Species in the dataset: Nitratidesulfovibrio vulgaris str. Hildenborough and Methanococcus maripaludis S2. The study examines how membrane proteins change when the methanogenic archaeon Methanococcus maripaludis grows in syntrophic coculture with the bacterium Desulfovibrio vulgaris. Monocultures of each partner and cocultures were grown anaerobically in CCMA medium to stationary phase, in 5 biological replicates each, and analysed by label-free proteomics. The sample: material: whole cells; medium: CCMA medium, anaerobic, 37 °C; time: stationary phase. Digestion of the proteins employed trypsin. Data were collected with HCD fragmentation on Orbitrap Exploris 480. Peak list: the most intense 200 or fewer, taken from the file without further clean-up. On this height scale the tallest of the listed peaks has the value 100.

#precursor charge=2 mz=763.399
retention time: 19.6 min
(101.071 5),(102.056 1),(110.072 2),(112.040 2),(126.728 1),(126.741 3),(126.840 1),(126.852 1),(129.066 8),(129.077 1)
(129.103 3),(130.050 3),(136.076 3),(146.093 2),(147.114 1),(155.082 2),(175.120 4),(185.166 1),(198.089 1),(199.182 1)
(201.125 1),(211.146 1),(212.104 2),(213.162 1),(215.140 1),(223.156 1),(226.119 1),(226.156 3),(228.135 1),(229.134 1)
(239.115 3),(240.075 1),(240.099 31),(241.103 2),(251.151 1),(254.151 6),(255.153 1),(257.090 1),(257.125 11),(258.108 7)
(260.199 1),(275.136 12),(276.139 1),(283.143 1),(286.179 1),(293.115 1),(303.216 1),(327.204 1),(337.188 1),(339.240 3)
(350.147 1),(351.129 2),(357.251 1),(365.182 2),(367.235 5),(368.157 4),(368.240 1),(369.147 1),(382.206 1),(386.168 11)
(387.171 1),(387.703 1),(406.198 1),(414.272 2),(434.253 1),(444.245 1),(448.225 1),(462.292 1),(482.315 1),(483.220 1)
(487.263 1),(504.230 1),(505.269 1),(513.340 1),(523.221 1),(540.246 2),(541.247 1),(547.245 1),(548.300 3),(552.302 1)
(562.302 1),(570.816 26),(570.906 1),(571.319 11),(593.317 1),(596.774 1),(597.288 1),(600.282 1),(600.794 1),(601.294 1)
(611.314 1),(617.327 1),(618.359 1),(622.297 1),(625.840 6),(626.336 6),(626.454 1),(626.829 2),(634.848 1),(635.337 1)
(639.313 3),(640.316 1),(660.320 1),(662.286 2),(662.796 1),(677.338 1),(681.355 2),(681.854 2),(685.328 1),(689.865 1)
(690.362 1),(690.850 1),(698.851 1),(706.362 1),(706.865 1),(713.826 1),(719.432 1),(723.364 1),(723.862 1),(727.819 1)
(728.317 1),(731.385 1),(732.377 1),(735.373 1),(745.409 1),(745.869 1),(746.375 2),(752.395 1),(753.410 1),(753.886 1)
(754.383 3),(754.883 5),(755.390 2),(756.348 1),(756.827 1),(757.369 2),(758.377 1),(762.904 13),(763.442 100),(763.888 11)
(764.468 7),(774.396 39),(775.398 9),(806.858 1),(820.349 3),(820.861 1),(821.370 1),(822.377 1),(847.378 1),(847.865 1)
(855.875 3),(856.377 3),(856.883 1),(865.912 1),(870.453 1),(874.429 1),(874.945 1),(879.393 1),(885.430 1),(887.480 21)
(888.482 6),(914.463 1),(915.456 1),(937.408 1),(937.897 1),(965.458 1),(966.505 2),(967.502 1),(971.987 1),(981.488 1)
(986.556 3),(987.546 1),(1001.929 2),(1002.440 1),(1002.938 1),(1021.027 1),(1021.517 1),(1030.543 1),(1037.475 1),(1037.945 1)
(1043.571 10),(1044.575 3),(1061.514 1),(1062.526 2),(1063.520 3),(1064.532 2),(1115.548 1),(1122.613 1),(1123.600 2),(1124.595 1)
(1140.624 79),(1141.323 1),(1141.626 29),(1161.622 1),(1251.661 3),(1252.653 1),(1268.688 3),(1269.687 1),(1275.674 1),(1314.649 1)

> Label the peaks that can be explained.
imm Q	101.071
a1	102.056
b1	130.050
internal-PG	155.082
y1	175.120
internal-VL-CO	185.166
internal-LP	211.146
internal-VL	213.162
internal-QP	226.119
b2-H2O	240.099
b2-H2O 13C	241.103
internal-PGV	254.151
internal-PGV 13C	255.153
internal-QQ	257.125
b2	258.108
internal-QPG	283.143
y2	303.216
internal-PGVL	367.235
b3-H2O	368.157
internal-PGVL 13C	368.240
b3-NH3	369.147
b3	386.168
b3 13C	387.171
y6(2+)	387.703
y3	434.253
y7(2+)	444.245
b4	483.220
b5-NH3	523.221
b5	540.246
b5 13C	541.247
y4	548.300
y10-NH3(2+)	562.302
y10(2+)	570.816
y10(2+) 13C	571.319
internal-PENMK	600.282
a6	611.314
y11-H2O(2+)	625.840
y11(2+)	634.848
b6	639.313
b6 13C	640.316
y5-NH3	660.320
y5	677.338
y12-H2O(2+)	689.865
y12-NH3(2+)	690.362
b7-NH3	735.373
b7	752.395
precursor-H2O(2+)	754.383
precursor-NH3(2+)	754.883
precursor-NH3(2+) 13C	755.390
y6-NH3	757.369
y6-NH3 13C	758.377
y6	774.396
y6 13C	775.398
y7-NH3	870.453
y7	887.480
y7 13C	888.482
y8	986.556
y9	1043.571
y9 13C	1044.575
y10-H2O	1122.613
y10-NH3	1123.600
y10-NH3 13C	1124.595
y10	1140.624
y10 13C	1141.626
y11-NH3	1251.661
y11-NH3 13C	1252.653
y11	1268.688
y11 13C	1269.687

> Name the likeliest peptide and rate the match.
(+42.01)-SQQPGVLPENMKR, 0.99

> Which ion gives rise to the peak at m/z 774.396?
mz=774.396; ion=y6; description=the last 6 residues (PENMKR), charge 1+

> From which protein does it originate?
Thermosome subunit (H0S71_04300, A0A7J9S155, Methanococcus maripaludis), residues 2 to 14; number of other genes with the same peptide: 1.